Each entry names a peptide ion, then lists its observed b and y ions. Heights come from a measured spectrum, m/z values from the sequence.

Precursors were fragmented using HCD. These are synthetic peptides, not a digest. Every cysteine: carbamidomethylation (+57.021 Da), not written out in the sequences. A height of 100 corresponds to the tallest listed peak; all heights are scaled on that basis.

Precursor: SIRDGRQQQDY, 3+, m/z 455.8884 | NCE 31
182.081 [43] "y1"
201.123 [3] "b2"
297.108 [11] "y2"
343.191 [9] "b6²⁺"
357.224 [2] "b3"
407.220 [13] "b7²⁺"
471.249 [44] "b8²⁺"
472.251 [12] "b4"
535.279 [34] "b9²⁺"
583.271 [2] "y9²⁺"
592.792 [100] "b10²⁺"

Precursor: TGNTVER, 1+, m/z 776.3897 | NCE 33
175.119 [100] "y1"
273.119 [20] "b3"
304.162 [14] "y2"
374.167 [36] "b4"
403.230 [6] "y3"
473.235 [14] "b5"
504.278 [10] "y4"
675.342 [7] "y6"

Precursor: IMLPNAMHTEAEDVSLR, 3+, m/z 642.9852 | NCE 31
175.119 [5] "y1"
245.132 [49] "b2"
358.216 [4] "b3"
375.235 [4] "y3"
474.303 [13] "y4"
569.773 [6] "b10²⁺"
578.783 [9] "y10²⁺"
589.330 [5] "y5"
644.304 [4] "y11²⁺"
679.822 [8] "y12²⁺"
718.373 [4] "y6"
736.844 [13] "y13²⁺"
776.860 [14] "b14²⁺"
785.370 [100] "y14²⁺"
789.410 [9] "y7"
841.912 [36] "y15²⁺"
907.432 [8] "y16²⁺"
918.453 [9] "y8"
1019.500 [19] "y9"
1138.538 [2] "b10"
1156.559 [18] "y10"
1287.600 [5] "y11"
1358.637 [3] "y12"
1472.680 [2] "y13"

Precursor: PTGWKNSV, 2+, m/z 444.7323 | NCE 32
118.086 [47] "y1"
199.108 [76] "b2"
205.118 [36] "y2"
256.129 [18] "b3"
319.161 [12] "y3"
342.677 [6] "b6²⁺"
386.193 [12] "b7²⁺"
442.208 [22] "b4"
447.256 [100] "y4"
633.336 [22] "y5"
690.357 [60] "y6"
791.405 [95] "y7"

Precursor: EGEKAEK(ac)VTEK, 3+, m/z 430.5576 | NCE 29
147.113 [36] "y1"
187.071 [2] "b2"
189.105 [3] "y3²⁺"
238.639 [4] "y4²⁺"
276.155 [21] "y2"
323.692 [9] "y5²⁺"
377.203 [100] "y3"
423.732 [1] "y7²⁺"
476.271 [70] "y4"
487.779 [15] "y8²⁺"
515.246 [1] "b5"
552.301 [3] "y9²⁺"
580.812 [13] "y10²⁺"
646.377 [19] "y5"
775.420 [4] "y6"
846.457 [8] "y7"

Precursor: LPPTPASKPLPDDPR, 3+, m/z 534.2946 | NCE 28
175.119 [4] "y1"
211.144 [17] "b2"
272.172 [100] "y2"
387.199 [1] "y3"
405.211 [2] "y7²⁺"
409.245 [2] "b4"
445.261 [3] "b9²⁺"
596.820 [14] "y11²⁺"
599.278 [7] "y5"
647.344 [3] "y12²⁺"
665.356 [3] "b13²⁺"
695.870 [32] "y13²⁺"
744.396 [5] "y14²⁺"
792.461 [2] "b8"
809.415 [10] "y7"
889.514 [1] "b9"

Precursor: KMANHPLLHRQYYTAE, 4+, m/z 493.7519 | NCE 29
148.060 [100] "y1"
219.098 [22] "y2"
260.143 [1] "b2"
291.644 [3] "b5²⁺"
320.145 [1] "y3"
340.171 [1] "b6²⁺"
396.713 [6] "b7²⁺"
442.912 [3] "b11³⁺"
453.255 [5] "b8²⁺"
497.266 [21] "b12³⁺"
551.621 [29] "b13³⁺"
582.282 [14] "b5"
585.303 [34] "b14³⁺"
599.835 [2] "b10²⁺"
608.982 [9] "b15³⁺"
663.864 [2] "b11²⁺"
695.859 [1] "y11²⁺"
745.396 [10] "b12²⁺"
792.419 [1] "b7"
826.928 [11] "b13²⁺"
877.451 [6] "b14²⁺"

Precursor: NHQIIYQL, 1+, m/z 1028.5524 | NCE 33
252.109 [87] "b2"
260.160 [3] "y2"
380.168 [100] "b3"
423.224 [2] "y3"
493.252 [90] "b4"
606.336 [42] "b5"
769.399 [16] "b6"
897.458 [7] "b7"
914.509 [2] "y7"

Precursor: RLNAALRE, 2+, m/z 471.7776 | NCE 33
148.060 [20] "y1"
228.140 [4] "b4²⁺"
263.658 [5] "b5²⁺"
270.192 [5] "b2"
304.162 [5] "y2"
320.200 [1] "b6²⁺"
398.251 [63] "b7²⁺"
417.246 [7] "y3"
455.272 [34] "b4"
488.283 [11] "y4"
526.310 [100] "b5"
559.320 [19] "y5"
639.394 [72] "b6"
673.363 [56] "y6"
786.447 [47] "y7"

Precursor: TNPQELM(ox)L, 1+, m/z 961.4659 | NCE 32
216.098 [27] "b2"
279.137 [24] "y2"
313.151 [7] "b3"
392.221 [16] "y3"
441.209 [7] "b4"
570.252 [25] "b5"
683.336 [16] "b6"
746.375 [100] "y6"

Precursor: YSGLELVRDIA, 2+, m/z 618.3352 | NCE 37
203.139 [2] "y2"
251.103 [31] "b2"
308.124 [23] "b3"
421.208 [2] "b4"
474.267 [27] "y4"
517.269 [1] "b9²⁺"
550.251 [2] "b5"
573.336 [40] "y5"
663.335 [1] "b6"
686.420 [68] "y6"
815.462 [100] "y7"
918.504 [2] "b8"
928.546 [17] "y8"
985.568 [86] "y9"
1033.531 [15] "b9"
1072.600 [66] "y10"

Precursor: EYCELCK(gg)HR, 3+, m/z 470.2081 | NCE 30
156.593 [1] "y2²⁺"
175.119 [16] "y1"
277.662 [2] "y3²⁺"
293.113 [1] "b2"
312.178 [22] "y2"
357.677 [27] "y4²⁺"
414.219 [42] "y5²⁺"
453.144 [2] "b3"
478.740 [39] "y6²⁺"
554.316 [23] "y3"
558.755 [100] "y7²⁺"
640.287 [6] "y8²⁺"
714.346 [34] "y4"
827.430 [21] "y5"
956.473 [5] "y6"

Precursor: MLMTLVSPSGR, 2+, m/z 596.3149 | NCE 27
175.119 [1] "y1"
245.132 [60] "b2"
358.208 [3] "y7²⁺"
376.172 [12] "b3"
408.732 [1] "y8²⁺"
416.225 [26] "y4"
474.253 [6] "y9²⁺"
477.220 [13] "b4"
503.257 [76] "y5"
590.304 [7] "b5"
602.326 [100] "y6"
689.372 [3] "b6"
715.410 [43] "y7"
816.457 [61] "y8"
947.498 [55] "y9"
1060.582 [5] "y10"